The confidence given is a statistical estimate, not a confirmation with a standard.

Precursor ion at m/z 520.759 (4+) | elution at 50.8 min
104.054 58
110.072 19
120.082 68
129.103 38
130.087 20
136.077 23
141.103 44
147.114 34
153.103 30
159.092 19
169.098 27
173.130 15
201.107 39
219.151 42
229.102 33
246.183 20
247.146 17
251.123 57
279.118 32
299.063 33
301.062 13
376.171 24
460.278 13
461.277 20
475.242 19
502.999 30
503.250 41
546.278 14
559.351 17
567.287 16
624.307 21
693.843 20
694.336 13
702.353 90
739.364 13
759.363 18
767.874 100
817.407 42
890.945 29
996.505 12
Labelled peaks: [(147.114, "y1"), (461.277, "y4"), (739.364, "y6"), (996.505, "y8"), (567.287, "y9^2"), (624.307, "y10^2"), (702.353, "y12^2"), (767.874, "y13^2"), (817.407, "y14^2"), (890.945, "y15^2"), (502.999, "y17^4"), (169.098, "b2"), (546.278, "b5"), (129.103, "y1-18"), (130.087, "y1-17"), (693.843, "y12-17^2"), (759.363, "y13-17^2"), (141.103, "a2"), (201.107, "internal PM-28"), (219.151, "internal FV-28"), (229.102, "internal PM"), (247.146, "internal FV"), (251.123, "internal MF-28"), (279.118, "internal MF"), (376.171, "internal PMF"), (475.242, "internal PMFV"), (104.054, "immonium M"), (110.072, "immonium H"), (120.082, "immonium F"), (136.077, "immonium Y"), (503.250, "y17^4 M+1")]
Putative peptide: APMFVMGVNHEKYDNSLK - 0.99
Formula: C92H142N24O27S2 | Intensity explained: 86% | Cleavages seen: 12 of 17 | Protein's organism: Homo sapiens | Neutral mass: 2079.007 Da | Order not shown by the fragments: G7-V8, E11-K12, Y13-D14, N15-L17

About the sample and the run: Organism: Homo sapiens. Experimental condition: extract: whole proteome; method: triplex SILAC (light/medium/heavy), basic reversed-phase fractionation, Q Exactive; silac mix: light DMSO, medium lenalidomide 1 uM, heavy lenalidomide 10 uM; fraction: 20. Dissociation method: HCD.